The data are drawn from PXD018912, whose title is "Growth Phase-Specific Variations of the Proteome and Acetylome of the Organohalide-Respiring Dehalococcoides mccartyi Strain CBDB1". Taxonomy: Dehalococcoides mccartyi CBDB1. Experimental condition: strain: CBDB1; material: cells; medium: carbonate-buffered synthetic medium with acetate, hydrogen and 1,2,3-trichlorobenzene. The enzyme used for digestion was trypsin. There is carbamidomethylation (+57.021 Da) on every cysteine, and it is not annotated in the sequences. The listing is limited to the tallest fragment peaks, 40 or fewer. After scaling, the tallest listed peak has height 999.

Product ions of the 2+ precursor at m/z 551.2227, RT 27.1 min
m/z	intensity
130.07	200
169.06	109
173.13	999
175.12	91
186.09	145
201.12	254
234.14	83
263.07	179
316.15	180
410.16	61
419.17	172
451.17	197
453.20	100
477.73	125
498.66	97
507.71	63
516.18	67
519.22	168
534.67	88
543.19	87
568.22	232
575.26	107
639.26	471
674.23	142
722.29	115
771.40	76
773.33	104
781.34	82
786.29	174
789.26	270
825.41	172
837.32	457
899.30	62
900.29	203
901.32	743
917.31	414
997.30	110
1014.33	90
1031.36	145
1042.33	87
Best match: SLDM[Oxidation]ADMM[Oxidation]R, probability 0.50; SLDM[Oxidation]ADM[Oxidation]MR, probability 0.45
The doubt is over which residue is modified.
Protein match: Fructose-1,6-bisphosphate aldolase/phosphatase (fbp, A0A916NZ79)
Species: Dehalococcoides mccartyi
Measured neutral mass: 1100.431 Da
Ion assignments (first sequence): 173.13 a2 | 175.12 y1 | 201.12 b2 | 263.07 internal DM[Oxidation] | 316.15 b3 | 419.17 y7-CH4SO^2 | 451.17 y7^2 | 453.20 y3 | 507.71 y8^2 | 519.22 precursor-CH4SO^2 | 568.22 y4 | 575.26 y5-CH4SO | 639.26 y5 | 722.29 y6-CH4SO | 786.29 y6 | 837.32 y7-CH4SO | 901.32 y7